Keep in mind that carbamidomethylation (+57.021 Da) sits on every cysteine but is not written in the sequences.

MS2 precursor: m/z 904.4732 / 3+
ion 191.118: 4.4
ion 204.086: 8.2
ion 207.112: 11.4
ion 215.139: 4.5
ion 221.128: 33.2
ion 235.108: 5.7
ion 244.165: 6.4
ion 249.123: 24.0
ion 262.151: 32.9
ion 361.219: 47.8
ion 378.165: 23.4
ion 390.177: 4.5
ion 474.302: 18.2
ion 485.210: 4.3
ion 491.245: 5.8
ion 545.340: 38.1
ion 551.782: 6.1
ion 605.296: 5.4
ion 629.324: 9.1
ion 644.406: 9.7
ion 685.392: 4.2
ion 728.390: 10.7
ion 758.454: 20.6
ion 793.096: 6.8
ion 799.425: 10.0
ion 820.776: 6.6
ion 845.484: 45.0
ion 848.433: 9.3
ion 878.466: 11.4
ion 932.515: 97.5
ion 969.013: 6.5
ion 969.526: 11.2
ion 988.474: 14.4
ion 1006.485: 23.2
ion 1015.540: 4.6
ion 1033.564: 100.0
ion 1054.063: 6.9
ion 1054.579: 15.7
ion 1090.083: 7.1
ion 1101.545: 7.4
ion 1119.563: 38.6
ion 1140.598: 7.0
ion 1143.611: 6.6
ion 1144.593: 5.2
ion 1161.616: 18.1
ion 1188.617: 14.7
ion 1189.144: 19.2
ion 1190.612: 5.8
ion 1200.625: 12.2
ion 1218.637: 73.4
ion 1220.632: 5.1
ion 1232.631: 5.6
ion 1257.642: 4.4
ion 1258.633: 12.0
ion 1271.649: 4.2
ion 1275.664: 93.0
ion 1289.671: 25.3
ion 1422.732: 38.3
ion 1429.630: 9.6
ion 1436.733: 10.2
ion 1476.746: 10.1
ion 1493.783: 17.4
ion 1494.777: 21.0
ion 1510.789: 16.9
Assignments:
  262.151 y2 +SR
  361.219 y3 +V
  474.302 y4 +I
  545.340 y5 +A
  644.406 y6 +V
  758.454 y7 +N
  845.484 y8 +S
  932.515 y9 +S
  1033.564 y10 +T
  1161.616 y11 +Q
  1275.664 y13 +GG
  1422.732 y14 +F
  1054.063 y21++
  249.123 b2 +TF
  378.165 b3 +E
  491.245 b4 +I
  605.296 b5 +N
  1006.485 b9
  1119.563 b10 +L
  1218.637 b11 +V
  1289.671 b12 +A
  1436.733 b13 +F
  1143.611 y11-H2O
  1144.593 y11-NH3
  1257.642 y13-H2O
  1258.633 y13-NH3
  629.324 y13-H2O++
  988.474 b9-H2O
  1200.625 b11-H2O
  1476.746 b14-NH3
  221.128 a2
  215.139 int. TL
  390.177 int. FGGQ
Top candidate: TFEINKDGTLVAFGGQTSSNVAIVSR
Probability: 99%
PTMs: none
Monoisotopic mass: 2710.3926 Da
Taxon: Sordaria macrospora
Neutral mass: 2710.398 Da

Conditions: Origin (species): Sordaria macrospora. Conditions of this sample: strain: R19027 (wild type); genotype: wild type; genome: PRJNA391581; material: mycelium; time: 7 days; medium: BMM liquid medium; method: trypsin digestion, pH 8. Digestion of the proteins employed trypsin.